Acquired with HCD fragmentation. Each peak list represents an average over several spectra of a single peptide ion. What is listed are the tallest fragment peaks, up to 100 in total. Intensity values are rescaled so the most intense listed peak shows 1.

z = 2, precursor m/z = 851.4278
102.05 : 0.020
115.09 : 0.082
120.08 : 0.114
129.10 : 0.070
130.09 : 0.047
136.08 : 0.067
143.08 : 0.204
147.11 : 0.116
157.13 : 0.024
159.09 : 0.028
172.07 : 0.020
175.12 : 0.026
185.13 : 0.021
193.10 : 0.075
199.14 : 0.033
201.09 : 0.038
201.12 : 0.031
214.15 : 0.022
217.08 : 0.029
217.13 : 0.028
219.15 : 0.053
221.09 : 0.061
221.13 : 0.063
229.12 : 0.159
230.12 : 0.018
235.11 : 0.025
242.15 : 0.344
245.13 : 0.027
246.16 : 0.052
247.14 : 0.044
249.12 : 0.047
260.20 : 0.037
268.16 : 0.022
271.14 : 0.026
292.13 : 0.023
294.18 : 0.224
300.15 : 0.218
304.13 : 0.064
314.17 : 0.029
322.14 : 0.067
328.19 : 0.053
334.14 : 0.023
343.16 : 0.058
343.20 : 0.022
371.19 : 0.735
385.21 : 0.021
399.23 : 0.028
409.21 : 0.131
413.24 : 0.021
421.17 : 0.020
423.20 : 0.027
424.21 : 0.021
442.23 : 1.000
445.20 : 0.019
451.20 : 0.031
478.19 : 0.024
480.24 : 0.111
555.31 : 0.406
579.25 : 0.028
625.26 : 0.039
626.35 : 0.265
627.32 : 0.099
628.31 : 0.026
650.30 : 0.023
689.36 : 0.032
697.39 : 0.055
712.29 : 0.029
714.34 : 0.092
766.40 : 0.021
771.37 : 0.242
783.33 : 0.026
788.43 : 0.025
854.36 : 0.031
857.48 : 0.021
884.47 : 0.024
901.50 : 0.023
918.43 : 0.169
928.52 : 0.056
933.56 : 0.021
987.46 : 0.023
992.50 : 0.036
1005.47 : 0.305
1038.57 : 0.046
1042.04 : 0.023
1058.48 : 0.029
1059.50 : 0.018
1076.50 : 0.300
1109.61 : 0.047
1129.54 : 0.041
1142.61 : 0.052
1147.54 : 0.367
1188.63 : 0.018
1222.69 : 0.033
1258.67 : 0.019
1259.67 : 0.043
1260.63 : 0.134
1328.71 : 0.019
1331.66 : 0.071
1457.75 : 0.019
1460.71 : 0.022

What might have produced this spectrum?
[Propionamide]-VAEAIAASFGSFADFK (0.99)

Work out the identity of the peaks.
b4 at 442.23; b3 at 371.19; b5 at 555.31; y11 at 1147.54; b2 at 242.15; y9 at 1005.47; y10 at 1076.50; b6 at 626.35; y7 at 771.37; y2 at 294.18; internal AA at 143.08; y8 at 918.43; y12 at 1260.63; y3 at 409.21; y1 at 147.11; Imm-F at 120.08; y4 at 480.24; y5 at 627.32; y6 at 714.34; internal AA-CO at 115.09; y13 at 1331.66; y1-H2O at 129.10; b7 at 697.39; y1-NH3 at 130.09; y11-H2O at 1129.54; internal AE at 201.09; internal EAI at 314.17; y5 isotope at 628.31; internal SF at 235.11; internal AI-CO at 157.13; internal SFG at 292.13; internal FAD at 334.14; y9-H2O at 987.46; a2 at 214.15; y14 at 1460.71; a3 at 343.20; internal AI at 185.13; internal AEAI at 385.21; internal SFAD at 421.17; Imm-E at 102.05; internal AAS at 230.12

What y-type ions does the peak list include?
y1, y2, y3, y4, y5, y6, y7, y8, y9, y10, y11, y12, y13 and y14.

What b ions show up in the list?
b2, b3, b4, b5, b6 and b7.

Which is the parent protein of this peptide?
Superoxide dismutase [Fe] (sodB, P0AGD3), residues 93 to 108.